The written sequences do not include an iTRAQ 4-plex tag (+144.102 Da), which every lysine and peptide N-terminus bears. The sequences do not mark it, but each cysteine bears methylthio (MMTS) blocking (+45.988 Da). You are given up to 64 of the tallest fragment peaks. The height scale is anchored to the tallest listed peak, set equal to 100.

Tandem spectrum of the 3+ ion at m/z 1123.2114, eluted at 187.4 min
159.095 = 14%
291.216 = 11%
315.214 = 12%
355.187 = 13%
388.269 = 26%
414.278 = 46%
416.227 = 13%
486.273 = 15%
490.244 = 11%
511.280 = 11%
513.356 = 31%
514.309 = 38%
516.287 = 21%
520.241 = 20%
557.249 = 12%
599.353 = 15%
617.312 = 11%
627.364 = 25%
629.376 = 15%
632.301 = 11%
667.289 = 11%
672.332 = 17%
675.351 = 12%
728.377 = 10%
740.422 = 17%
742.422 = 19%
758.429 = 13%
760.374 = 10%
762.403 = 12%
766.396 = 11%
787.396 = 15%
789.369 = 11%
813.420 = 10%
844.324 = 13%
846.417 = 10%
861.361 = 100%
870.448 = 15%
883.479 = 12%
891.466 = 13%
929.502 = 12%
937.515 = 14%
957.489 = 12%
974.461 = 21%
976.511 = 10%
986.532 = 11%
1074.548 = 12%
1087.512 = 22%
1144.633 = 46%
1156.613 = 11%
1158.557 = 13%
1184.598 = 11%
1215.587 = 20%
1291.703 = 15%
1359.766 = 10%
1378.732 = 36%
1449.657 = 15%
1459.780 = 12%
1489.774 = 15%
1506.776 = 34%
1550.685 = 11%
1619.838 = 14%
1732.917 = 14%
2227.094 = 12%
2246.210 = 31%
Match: VAVVPGDFGWSDIGSWTSFGALIPEDSSGNR
Estimated confidence: high
Modifications: only the fixed ones; Molecular formula: C149[13C]3H223N38[15N]O48; Mass error: -4.6 ppm; Matched intensity: 28%; Cleavages seen: 11 of 30; Source protein: mannose-1-phosphate guanylyltransferase (DN052_12660, A0A2W1K0Z2); Location: 268-298
Annotation: 861.361 y(8) | 414.278 b(3) | 513.356 b(4) | 1087.512 y(10) | 974.461 y(9) | 520.241 y(5) | 1215.587 y(12) | 844.324 y(8)-NH3 | 1158.557 y(11) | 315.214 b(2) | 929.502 b(8) | 986.532 b(9)

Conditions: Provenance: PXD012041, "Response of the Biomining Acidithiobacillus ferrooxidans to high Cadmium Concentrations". The sample was taken from Acidithiobacillus ferrooxidans ATCC 53993. Cells washed, sonicated; proteins precipitated, reduced (TCEP), alkylated (MMTS), trypsin-digested, iTRAQ 4-plex labelled (114 control, 115 adapted 100 mM CdSO4, 116 75 mM CdSO4 shock), pooled; nanoLC C18 250 min gradient, TripleTOF 5600 IDA. enzyme=trypsin. The mass spectrometer used for acquisition was TripleTOF 5600.